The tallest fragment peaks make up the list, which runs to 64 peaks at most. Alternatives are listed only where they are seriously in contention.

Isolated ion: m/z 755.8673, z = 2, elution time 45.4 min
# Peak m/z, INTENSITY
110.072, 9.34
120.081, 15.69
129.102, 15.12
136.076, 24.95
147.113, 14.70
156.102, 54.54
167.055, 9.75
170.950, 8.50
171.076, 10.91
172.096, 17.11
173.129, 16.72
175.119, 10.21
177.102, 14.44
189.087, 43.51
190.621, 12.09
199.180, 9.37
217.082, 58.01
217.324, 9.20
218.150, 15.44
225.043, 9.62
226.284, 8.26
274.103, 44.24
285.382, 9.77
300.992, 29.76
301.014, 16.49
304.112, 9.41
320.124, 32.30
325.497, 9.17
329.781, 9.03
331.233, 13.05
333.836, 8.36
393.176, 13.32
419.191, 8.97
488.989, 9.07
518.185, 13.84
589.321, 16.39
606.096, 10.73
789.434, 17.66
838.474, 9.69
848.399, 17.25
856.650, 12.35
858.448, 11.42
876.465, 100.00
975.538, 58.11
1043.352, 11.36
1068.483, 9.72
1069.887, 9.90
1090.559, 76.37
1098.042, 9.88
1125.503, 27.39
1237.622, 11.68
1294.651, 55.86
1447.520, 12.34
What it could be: {"SEGFDVSK(+72.02)EELAK": 0.90}
Modified residues: lactylation on K8
Chemical formula: C65H103N15O26
Calculated mass: 1509.7199 Da
Bonds covered: 10 of 12
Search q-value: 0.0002
Source protein: Profilin (LOC113204741, A0A6J1SAS9)
Stretches of unproven order: S1-E2
Annotated peaks: 120.08 Imm-F; 129.10 y1-H2O; 147.11 y1; 189.09 a2; 217.08 b2; 218.15 y2; 274.10 b3; 320.12 GFD internal; 331.23 y3; 419.19 GFDV internal; 518.19 b5-H2O; 589.32 y5; 789.43 y6; 858.45 y7-H2O; 876.47 y7; 975.54 y8; 1090.56 y9; 1237.62 y10; 1294.65 y11

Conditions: The sample was sourced from Frankliniella sp. BIOUG14947-G11. Recorded for this sample: material: whole insect; extract: anti-lactyllysine immunoaffinity enrichment. Digestion of the proteins employed trypsin. MS2 spectra: HCD, acquired on Q Exactive HF.